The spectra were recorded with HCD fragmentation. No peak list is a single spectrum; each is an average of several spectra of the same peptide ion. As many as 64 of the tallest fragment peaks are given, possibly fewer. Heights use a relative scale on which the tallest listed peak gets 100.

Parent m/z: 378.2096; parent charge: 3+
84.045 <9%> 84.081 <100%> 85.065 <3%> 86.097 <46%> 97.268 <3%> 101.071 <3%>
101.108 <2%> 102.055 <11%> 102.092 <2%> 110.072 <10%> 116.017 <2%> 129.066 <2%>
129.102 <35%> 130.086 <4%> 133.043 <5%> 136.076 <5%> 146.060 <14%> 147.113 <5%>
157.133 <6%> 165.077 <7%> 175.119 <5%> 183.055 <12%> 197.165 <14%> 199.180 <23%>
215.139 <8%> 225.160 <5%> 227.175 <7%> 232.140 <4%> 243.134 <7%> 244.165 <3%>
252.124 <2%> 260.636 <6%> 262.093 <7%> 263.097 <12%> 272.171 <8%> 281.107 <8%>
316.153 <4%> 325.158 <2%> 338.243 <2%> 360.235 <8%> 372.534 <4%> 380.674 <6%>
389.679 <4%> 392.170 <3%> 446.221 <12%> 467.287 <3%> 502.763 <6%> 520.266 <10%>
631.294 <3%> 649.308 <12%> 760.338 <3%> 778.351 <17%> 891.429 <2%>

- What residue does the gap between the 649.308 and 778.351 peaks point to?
  Peak-to-peak difference 129.043; matches glutamate (E), residue mass 129.043.

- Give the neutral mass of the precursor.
  Taking the proton mass 1.00728 off the m/z and then multiplying by 3 gives 1131.607 Da.

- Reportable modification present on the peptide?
  The answer is yes: carbamidomethylation on C6.

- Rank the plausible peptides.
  {"KIIEEC[Carbamidomethyl]GRK": 0.99}

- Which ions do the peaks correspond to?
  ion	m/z
imm K-NH3	84.081
imm L/I	86.097
y(1)-H2O	129.102
y(6)	778.351
y(5)	649.308
y(7)^2+	446.221
imm E	102.055
y(4)	520.266
imm E-H2O	84.045
y(3)	360.235
y(8)^2+	502.763
y(4)^2+	260.636
y(6)-H2O^2+	380.674
imm C(cam)	133.043
y(1)	147.113
b(2)-NH3	225.160
y(5)-H2O^2+	316.153
y(1)-NH3	130.086
y(6)^2+	389.679
prec-NH3^3+	372.534
y(6)-H2O	760.338
y(5)-H2O	631.294
b(4)-NH3	467.287
y(5)^2+	325.158
a(1)	101.108
b(3)-NH3	338.243
y(4)-NH3^2+	252.124
y(7)	891.429

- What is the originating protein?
  Uncharacterized oxidoreductase YghA (yghA, P0AG84), residues 93 to 101.

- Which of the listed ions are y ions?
  y1, y3, y4, y5, y6, y7 and y8.